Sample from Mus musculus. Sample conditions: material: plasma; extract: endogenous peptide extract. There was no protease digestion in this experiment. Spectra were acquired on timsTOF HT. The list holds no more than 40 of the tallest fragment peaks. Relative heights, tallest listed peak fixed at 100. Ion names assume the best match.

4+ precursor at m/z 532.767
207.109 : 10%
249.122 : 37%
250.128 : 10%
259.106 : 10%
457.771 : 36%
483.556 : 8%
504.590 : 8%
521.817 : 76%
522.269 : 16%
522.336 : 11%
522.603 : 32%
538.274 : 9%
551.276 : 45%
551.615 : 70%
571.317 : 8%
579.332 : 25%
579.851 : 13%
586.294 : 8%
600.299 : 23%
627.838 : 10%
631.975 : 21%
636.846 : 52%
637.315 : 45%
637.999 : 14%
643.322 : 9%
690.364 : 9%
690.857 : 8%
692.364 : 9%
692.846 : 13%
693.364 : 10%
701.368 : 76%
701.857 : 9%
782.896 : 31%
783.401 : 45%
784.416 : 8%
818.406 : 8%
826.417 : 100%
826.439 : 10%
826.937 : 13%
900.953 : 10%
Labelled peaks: 457.771: y7(2+), 521.817: y8(2+), 579.332: y9(2+), 636.846: y10(2+), 701.368: y11(2+), 782.896: y12(2+), 522.269: y12(3+), 826.417: y13(2+), 551.276: y13(3+), 600.299: y14(3+), 643.322: y15(3+), 571.317: y4-NH3, 627.838: y10-H2O(2+), 692.364: y11-H2O(2+), 692.846: y11-NH3(2+), 551.615: y13(3+) iso1, 783.401: y12(2+) iso1
Putative peptide: SLEFSYEDDKPTKRARW
Reliability: confident
PTMs: none | Formula: C95H142N26O30 | Matched intensity: 67% | Protein: Peroxidasin homolog (Pxdn, Q3UQ28) | Residues: 1334-1350 | Stretches of unproven order: S1-L2, P11-W17